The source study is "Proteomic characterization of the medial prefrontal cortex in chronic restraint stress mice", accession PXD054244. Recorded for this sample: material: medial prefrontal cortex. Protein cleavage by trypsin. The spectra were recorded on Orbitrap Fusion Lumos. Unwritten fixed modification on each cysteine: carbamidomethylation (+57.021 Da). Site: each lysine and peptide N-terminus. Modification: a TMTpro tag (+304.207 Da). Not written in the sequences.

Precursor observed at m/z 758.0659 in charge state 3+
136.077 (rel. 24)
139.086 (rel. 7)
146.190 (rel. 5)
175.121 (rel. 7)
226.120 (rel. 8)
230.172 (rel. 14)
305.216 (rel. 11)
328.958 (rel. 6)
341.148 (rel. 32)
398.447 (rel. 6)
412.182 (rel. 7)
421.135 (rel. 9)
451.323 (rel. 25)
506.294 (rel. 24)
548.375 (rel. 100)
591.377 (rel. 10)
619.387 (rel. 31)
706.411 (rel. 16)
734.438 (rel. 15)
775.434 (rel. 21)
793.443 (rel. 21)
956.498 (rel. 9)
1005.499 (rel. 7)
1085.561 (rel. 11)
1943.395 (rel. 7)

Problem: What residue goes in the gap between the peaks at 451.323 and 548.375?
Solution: The observed gap, 97.052, agrees with the residue mass of proline (P), 97.053.

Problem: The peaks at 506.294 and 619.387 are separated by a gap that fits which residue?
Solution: The gap amounts to 113.093; the matching residue is leucine or isoleucine (L/I) at residue mass 113.084.

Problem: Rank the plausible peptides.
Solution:
#1 GSGISSYENNPQDAPK [99%]

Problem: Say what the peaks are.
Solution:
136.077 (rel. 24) [Y immonium]
139.086 (rel. 7) [?]
146.190 (rel. 5) [?]
175.121 (rel. 7) [?]
226.120 (rel. 8) [internal PQ]
230.172 (rel. 14) [?]
305.216 (rel. 11) [intact tag]
328.958 (rel. 6) [?]
341.148 (rel. 32) [internal PQD]
398.447 (rel. 6) [?]
412.182 (rel. 7) [internal PQDA]
421.135 (rel. 9) [?]
451.323 (rel. 25) [y1]
506.294 (rel. 24) [b3]
548.375 (rel. 100) [y2]
591.377 (rel. 10) [?]
619.387 (rel. 31) [b4]
706.411 (rel. 16) [b5]
734.438 (rel. 15) [y4]
775.434 (rel. 21) [b6-H2O]
793.443 (rel. 21) [b6]
956.498 (rel. 9) [b7]
1005.499 (rel. 7) [?]
1085.561 (rel. 11) [b8]
1943.395 (rel. 7) [?]

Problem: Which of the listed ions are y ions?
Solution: y1, y2 and y4.

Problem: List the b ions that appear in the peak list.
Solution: b3, b4, b5, b6, b7 and b8.